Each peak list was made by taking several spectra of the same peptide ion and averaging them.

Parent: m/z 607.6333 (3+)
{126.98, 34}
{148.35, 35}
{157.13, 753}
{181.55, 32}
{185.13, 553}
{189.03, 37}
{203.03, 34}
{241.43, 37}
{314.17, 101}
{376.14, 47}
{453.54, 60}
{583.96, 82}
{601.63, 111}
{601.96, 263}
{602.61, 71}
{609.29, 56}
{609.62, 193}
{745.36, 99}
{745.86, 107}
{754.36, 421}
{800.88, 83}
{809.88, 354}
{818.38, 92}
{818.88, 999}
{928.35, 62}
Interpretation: ALEW(ox)LADIWWDDK(ox)K (20%); else ALEWLADIW(ox)WDDK(ox)K (20%); else ALEWLADIWW(ox)DDK(ox)K (20%); else another sequence or form (40%)
The peaks do not settle the modification site.
Assigned peaks for the leading candidate: a2 at 157.13 | b2 at 185.13 | b3 at 314.17 | y13^3+ at 583.96 | prec-H2O^3+ at 601.63 | prec-NH3^3+ at 601.96 | y11-H2O^2+ at 745.36 | y11-NH3^2+ at 745.86 | y11^2+ at 754.36 | y12-H2O^2+ at 809.88 | y12^2+ at 818.88

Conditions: Spectra were acquired by HCD fragmentation.